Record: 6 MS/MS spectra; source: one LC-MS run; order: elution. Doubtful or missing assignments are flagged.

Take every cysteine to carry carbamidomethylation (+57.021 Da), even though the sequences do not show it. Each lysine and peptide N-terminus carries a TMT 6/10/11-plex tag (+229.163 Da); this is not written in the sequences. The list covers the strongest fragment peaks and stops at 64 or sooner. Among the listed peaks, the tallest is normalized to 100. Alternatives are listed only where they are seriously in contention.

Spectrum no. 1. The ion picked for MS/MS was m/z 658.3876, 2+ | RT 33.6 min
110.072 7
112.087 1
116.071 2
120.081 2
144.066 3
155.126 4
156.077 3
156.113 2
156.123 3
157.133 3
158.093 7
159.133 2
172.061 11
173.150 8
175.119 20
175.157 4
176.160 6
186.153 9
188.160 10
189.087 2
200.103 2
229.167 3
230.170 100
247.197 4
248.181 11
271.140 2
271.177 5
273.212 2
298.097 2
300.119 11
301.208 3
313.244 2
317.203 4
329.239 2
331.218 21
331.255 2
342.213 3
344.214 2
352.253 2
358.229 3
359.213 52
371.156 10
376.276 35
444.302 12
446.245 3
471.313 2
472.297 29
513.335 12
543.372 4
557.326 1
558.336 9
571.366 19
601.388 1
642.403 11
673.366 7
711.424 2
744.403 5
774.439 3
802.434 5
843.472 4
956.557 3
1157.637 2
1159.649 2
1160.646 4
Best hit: EIVACHK via the M+1 peak
Estimated confidence: very strong, 99%
Theoretical neutral mass: 1313.7531 Da; Matched intensity: 63%
Peaks accounted for: immonium H = 110.072, intact tag = 230.170, int(CH) = 298.097, a1 = 331.218, b1 = 359.213, y1 = 376.276, a2 = 444.302, b2 = 472.297, y2 = 513.335, a3 = 543.372, b3 = 571.366, b4 = 642.403, y3 = 673.366, y4 = 744.403, a5 = 774.439, b5 = 802.434, y5 = 843.472, y6 = 956.557

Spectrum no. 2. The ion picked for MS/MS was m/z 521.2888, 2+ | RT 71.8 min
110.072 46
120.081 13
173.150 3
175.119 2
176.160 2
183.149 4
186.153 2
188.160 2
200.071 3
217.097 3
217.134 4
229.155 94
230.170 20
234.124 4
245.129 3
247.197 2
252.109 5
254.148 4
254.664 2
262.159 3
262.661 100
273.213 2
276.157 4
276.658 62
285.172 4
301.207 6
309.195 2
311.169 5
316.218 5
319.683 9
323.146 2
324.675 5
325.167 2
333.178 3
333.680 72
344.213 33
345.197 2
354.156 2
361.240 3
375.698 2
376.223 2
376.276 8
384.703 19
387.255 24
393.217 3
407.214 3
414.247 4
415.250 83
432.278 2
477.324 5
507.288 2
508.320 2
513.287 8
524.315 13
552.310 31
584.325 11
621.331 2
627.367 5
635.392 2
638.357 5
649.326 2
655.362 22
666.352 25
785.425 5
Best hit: NAHNFPL
Estimated confidence: moderate, 80%
Peaks accounted for: immonium H = 110.072, immonium F = 120.081, int(FP-CO) = 217.134, y2 = 229.155, intact tag = 230.170, int(FP) = 245.129, int(HN) = 252.109, a1 = 316.218, int(AHN) = 323.146, b4-H2O++ = 324.675, b4-NH3++ = 325.167, b4++ = 333.680, b1 = 344.213, y3 = 376.223, a2 = 387.255, b5++ = 407.214, b2 = 415.250, a3 = 524.315, b3 = 552.310, a4 = 638.357, b4-NH3 = 649.326, b4 = 666.352

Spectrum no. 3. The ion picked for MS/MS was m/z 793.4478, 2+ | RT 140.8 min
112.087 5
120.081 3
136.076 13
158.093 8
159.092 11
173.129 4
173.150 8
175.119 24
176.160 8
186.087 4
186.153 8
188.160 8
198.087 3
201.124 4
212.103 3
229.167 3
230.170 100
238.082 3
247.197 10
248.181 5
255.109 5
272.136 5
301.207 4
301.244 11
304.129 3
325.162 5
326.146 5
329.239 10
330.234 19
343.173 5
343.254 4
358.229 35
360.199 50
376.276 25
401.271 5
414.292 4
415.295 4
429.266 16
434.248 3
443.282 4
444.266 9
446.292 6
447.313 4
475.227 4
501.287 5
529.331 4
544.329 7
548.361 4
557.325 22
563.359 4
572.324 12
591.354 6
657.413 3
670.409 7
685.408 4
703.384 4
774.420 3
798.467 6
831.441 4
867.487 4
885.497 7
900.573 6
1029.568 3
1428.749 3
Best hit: QAQLQSLLDANR
Estimated confidence: very strong, 99%
Theoretical neutral mass: 1584.8787 Da; Matched intensity: 55%
Peaks accounted for: immonium R-NH3 = 112.087, y1-NH3 = 158.093, y1 = 175.119, intact tag = 230.170, y2-NH3 = 272.136, a1 = 330.234, y3-NH3 = 343.173, b1 = 358.229, y3 = 360.199, a2 = 401.271, b2 = 429.266, y4 = 475.227, a3 = 529.331, b3 = 557.325, b4 = 670.409, b5 = 798.467, b6-H2O = 867.487, b6 = 885.497, y9 = 1029.568

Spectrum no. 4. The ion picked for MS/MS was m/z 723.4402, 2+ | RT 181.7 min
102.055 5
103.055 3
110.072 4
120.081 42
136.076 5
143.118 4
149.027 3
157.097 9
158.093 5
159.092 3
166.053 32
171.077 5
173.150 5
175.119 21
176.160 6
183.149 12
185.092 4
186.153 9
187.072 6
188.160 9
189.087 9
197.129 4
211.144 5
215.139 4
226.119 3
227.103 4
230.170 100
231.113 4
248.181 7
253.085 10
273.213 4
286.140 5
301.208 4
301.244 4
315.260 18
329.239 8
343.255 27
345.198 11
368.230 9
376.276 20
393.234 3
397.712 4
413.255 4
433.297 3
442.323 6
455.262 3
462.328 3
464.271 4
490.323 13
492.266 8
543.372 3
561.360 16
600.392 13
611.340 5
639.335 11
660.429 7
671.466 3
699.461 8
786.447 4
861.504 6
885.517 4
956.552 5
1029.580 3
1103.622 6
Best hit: LFAVGSGISPIR
Estimated confidence: very strong, 99%
Theoretical neutral mass: 1444.8605 Da; Matched intensity: 49%
Peaks accounted for: immonium F = 120.081, y1-NH3 = 158.093, y1 = 175.119, intact tag = 230.170, a1 = 315.260, b1 = 343.255, y3-NH3 = 368.230, y4-NH3 = 455.262, a2 = 462.328, b2 = 490.323, b3 = 561.360, b4 = 660.429, y8 = 786.447, b7 = 861.504, y9 = 885.517, y10 = 956.552, y11 = 1103.622

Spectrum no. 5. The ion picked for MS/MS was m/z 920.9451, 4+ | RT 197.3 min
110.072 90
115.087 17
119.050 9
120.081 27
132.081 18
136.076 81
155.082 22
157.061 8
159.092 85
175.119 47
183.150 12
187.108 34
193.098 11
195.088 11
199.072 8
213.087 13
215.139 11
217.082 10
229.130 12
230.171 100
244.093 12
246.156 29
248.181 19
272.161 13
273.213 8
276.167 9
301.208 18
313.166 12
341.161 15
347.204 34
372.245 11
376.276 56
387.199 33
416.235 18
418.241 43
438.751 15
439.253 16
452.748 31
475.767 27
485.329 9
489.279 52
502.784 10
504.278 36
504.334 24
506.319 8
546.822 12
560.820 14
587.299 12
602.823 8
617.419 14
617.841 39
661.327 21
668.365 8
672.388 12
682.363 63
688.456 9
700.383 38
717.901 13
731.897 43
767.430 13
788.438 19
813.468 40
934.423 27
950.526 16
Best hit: ADNGLIHGLNEVIYPGWSESSGGYGSEGDAATRA via the M+1 peak
Estimated confidence: very strong, 99%
Theoretical neutral mass: 3678.7389 Da; Matched intensity: 66%
Peaks accounted for: immonium H = 110.072, immonium Y = 136.076, int(PG) = 155.082, immonium W = 159.092, int(HG) = 195.088, int(SE-H2O) = 199.072, int(SE) = 217.082, y2-NH3 = 229.130, intact tag = 230.171, int(NE) = 244.093, y2 = 246.156, a1 = 273.213, b1 = 301.208, int(PGW) = 341.161, y3 = 347.204, b2 = 416.235, y4 = 418.241, b7++ = 475.767, y5 = 489.279, b8++ = 504.278, b9++ = 560.820, b4 = 587.299, b10++ = 617.841, y7 = 661.327, a5 = 672.388, b11++ = 682.363, b5 = 700.383, b12++ = 731.897, b13++ = 788.438, b6 = 813.468, y10 = 934.423, b7 = 950.526

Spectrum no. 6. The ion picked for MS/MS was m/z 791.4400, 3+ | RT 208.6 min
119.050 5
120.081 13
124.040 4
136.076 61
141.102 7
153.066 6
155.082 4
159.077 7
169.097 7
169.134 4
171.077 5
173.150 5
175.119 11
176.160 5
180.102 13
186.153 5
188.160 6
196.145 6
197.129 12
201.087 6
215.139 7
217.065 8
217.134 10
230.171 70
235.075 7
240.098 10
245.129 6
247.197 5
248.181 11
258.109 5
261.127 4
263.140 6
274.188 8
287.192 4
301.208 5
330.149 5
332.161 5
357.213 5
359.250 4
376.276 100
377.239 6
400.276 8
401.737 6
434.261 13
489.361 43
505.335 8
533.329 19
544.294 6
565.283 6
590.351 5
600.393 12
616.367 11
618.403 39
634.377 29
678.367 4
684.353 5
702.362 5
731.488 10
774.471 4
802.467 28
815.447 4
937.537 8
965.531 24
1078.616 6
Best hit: FGVTPAYLM[+15.9949]SAEQIEIK via the M+1 peak
Estimated confidence: very strong, 99%
Theoretical neutral mass: 2370.2911 Da; Matched intensity: 73%
Peaks accounted for: immonium F = 120.081, immonium Y = 136.076, int(PA-CO) = 141.102, int(SA) = 159.077, int(PA) = 169.097, int(AE) = 201.087, int(M[+15.9949]S-H2O) = 217.065, intact tag = 230.171, int(M[+15.9949]S) = 235.075, int(EQ-H2O) = 240.098, int(EQ) = 258.109, int(LM[+15.9949]) = 261.127, int(PAY) = 332.161, y1-NH3 = 359.250, y1 = 376.276, b1 = 377.239, b2 = 434.261, y2 = 489.361, a3 = 505.335, b3 = 533.329, y3-H2O = 600.393, b4-H2O = 616.367, y3 = 618.403, b4 = 634.377, y4 = 731.488, a6 = 774.471, b6 = 802.467, a7 = 937.537, b7 = 965.531, b8 = 1078.616

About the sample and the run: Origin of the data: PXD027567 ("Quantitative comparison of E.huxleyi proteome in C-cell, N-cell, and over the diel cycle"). The sample was taken from Emiliania huxleyi. Cells sonicated in SDS buffer, FASP/on-filter tryptic digest, TMT labelling, C18 desalting; nanoLC (EASY-nLC 1000, C18, 4 h gradient) on Q Exactive HF. Cleaved with trypsin. Which instrument and fragmentation? Q Exactive HF and HCD.